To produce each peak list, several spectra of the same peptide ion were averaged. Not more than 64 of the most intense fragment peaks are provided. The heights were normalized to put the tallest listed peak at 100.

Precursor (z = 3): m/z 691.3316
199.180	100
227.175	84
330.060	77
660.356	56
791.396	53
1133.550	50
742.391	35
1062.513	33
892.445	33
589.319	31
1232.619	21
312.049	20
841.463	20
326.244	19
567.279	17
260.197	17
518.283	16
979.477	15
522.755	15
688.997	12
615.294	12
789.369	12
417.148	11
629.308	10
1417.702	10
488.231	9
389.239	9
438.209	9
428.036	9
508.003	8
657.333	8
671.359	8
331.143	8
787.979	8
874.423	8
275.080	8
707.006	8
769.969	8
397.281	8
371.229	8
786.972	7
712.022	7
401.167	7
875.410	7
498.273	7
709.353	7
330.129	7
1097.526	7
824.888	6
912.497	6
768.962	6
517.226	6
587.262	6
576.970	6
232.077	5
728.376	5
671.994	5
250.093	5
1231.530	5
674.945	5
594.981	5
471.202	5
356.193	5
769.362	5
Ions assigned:
* 260.197 = y2
* 389.239 = y3
* 518.283 = y4
* 589.319 = y5
* 660.356 = y6
* 791.396 = y7
* 892.445 = y8
* 979.477 = y9
* 1231.530 = y11
* 227.175 = b2
* 326.244 = b3
* 397.281 = b4
* 671.359 = b7
* 742.391 = b8
* 841.463 = b9
* 912.497 = b10
* 371.229 = y3-H2O
* 875.410 = y8-NH3
* 438.209 = y8-NH3(2+)
* 1062.513 = y10-H3PO4
* 1133.550 = y11-H3PO4
* 567.279 = y11-H3PO4(2+)
* 1232.619 = y12-H3PO4
* 1417.702 = y15-H3PO4
* 709.353 = y15-H3PO4(2+)
* 789.369 = y16-H3PO4(2+)
* 824.888 = y17-H3PO4(2+)
* 199.180 = a2
* 232.077 = int AC[Carbamidomethyl]
* 275.080 = int C[Carbamidomethyl]GG
* 330.129 = int AEE
* 331.143 = int VAC[Carbamidomethyl]
* 401.167 = int AAEE
Top hit: IIVAC[Carbamidomethyl]GGAVAT[Phospho]STMAAEEIK
Posterior probability: 0.98
Modifications: carbamidomethylation on C5 and phosphorylation on T11 | Chemical formula: C84H147N22O32PS2 | Calculated mass: 2070.9731 Da | Bond coverage: 15 of 19 | Source protein: PTS system galactitol-specific EIIB component (gatB, P37188) | Residues: 5-24 | Protein's organism: Escherichia coli | Order not fixed by the main ion series: C5-G7, I19-K20

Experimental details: The sample analysed here came from Escherichia coli. The data were collected using HCD fragmentation.